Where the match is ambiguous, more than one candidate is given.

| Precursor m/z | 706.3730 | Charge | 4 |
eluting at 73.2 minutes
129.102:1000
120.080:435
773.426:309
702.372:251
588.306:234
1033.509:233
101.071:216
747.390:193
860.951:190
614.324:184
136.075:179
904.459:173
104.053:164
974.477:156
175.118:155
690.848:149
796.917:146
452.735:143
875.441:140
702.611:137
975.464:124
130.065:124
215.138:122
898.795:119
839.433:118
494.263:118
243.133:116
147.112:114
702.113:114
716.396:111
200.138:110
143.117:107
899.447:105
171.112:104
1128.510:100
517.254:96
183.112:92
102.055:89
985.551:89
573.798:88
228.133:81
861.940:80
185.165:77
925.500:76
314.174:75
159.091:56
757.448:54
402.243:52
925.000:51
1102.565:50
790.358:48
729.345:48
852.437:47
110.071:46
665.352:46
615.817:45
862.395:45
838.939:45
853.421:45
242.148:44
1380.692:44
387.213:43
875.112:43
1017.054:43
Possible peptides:
  KASDSTEAALKQVLSFIEMGKGENLR | 99%
PTMs: none | Molecular formula: C121H204N34O41S | Error: -0.5 ppm | Bonds covered: 16 of 25 | Protein match: Fibrous sheath-interacting protein 2 (FSIP2, Q5CZC0) | Residues: 3276-3301 | Observed mass: 2821.463 Da
Fragment ions: 175.118 [y1] | 402.243 [y3] | 588.306 [y5] | 716.396 [y6] | 773.426 [y7] | 387.213 [y7²⁺] | 904.459 [y8] | 452.735 [y8²⁺] | 1033.509 [y9] | 517.254 [y9²⁺] | 573.798 [y10²⁺] | 1380.692 [y12] | 690.848 [y12²⁺] | 747.390 [y13²⁺] | 796.917 [y14²⁺] | 860.951 [y15²⁺] | 925.000 [y16²⁺] | 1017.054 [y18²⁺] | 875.112 [y24³⁺] | 898.795 [y25³⁺] | 200.138 [b2] | 790.358 [b8] | 974.477 [b10] | 1102.565 [b11] | 615.817 [b12²⁺] | 665.352 [b13²⁺] | 838.939 [b16²⁺] | 852.437 [y15-NH3²⁺] | 183.112 [b2-NH3] | 702.113 [precursor-NH3⁴⁺] | 215.138 [internal IE-CO] | 228.133 [internal QV] | 243.133 [internal IE] | 101.071 [imm Q] | 102.055 [imm E] | 104.053 [imm M] | 120.080 [imm F] | 925.500 [y16²⁺ 13C]

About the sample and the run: The sample was taken from Homo sapiens. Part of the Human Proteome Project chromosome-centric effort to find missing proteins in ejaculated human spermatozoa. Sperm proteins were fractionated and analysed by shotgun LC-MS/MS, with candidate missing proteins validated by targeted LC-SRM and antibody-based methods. Protein cleavage by trypsin. Ions fragmented via HCD.